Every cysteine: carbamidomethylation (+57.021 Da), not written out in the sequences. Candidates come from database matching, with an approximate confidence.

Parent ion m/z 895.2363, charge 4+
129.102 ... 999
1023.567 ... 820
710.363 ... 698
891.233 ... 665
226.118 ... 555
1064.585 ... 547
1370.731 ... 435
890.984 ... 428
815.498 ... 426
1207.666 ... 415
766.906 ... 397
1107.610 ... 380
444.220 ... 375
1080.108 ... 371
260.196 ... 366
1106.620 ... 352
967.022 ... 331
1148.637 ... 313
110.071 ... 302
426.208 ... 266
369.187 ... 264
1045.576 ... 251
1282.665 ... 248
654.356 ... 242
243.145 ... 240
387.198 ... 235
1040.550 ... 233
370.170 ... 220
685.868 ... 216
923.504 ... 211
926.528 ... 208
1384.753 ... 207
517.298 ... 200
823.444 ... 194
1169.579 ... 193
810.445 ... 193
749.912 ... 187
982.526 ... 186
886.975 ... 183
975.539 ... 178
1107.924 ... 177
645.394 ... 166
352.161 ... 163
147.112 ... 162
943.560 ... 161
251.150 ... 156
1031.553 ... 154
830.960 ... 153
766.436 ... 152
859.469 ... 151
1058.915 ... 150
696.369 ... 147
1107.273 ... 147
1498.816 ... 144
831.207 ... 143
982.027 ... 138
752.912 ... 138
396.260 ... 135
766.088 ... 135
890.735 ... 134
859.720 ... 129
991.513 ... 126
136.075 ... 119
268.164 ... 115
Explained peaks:
- y1, 147.112
- y2, 260.196
- y4, 517.298
- y5, 645.394
- y7, 815.498
- y8, 943.560
- y9, 1106.620
- y10, 1207.666
- y11, 1370.731
- y11²⁺, 685.868
- y12, 1498.816
- y12²⁺, 749.912
- y15²⁺, 923.504
- y16²⁺, 967.022
- y17²⁺, 1023.567
- y18²⁺, 1080.108
- y19²⁺, 1148.637
- y19³⁺, 766.088
- y23²⁺, 1384.753
- y27³⁺, 1045.576
- y28³⁺, 1064.585
- y29³⁺, 1107.273
- b4, 387.198
- b5, 444.220
- b7, 654.356
- b9, 810.445
- b12, 1169.579
- b13, 1282.665
- b14²⁺, 710.363
- b15²⁺, 766.906
- b16²⁺, 823.444
- y1-H2O, 129.102
- y8-NH3, 926.528
- b4-H2O, 369.187
- b4-NH3, 370.170
- b5-H2O, 426.208
- b20-H2O²⁺, 1031.553
- precursor-H2O⁴⁺, 890.735
- precursor-NH3⁴⁺, 890.984
- NK internal, 243.145
- LH internal, 251.150
- GPL internal, 268.164
- KGPL internal, 396.260
- imm. H, 110.071
- imm. Y, 136.075
- precursor-NH3⁴⁺+i, 891.233
- y29³⁺+i, 1107.610
Proposed sequence: GSNKGPLGVTEELHIISFTVKYTYQGLKQELK
ID confidence: 99%
Competing matches: none close
Mods: none
Molecular formula: C163H261N41O49
Calculated mass: 3576.9192 Da
Error: -0.9 ppm
Neutral mass: 3576.916 Da

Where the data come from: Species: Homo sapiens. Enzyme used for proteolysis: trypsin. MS/MS fragmentation: HCD.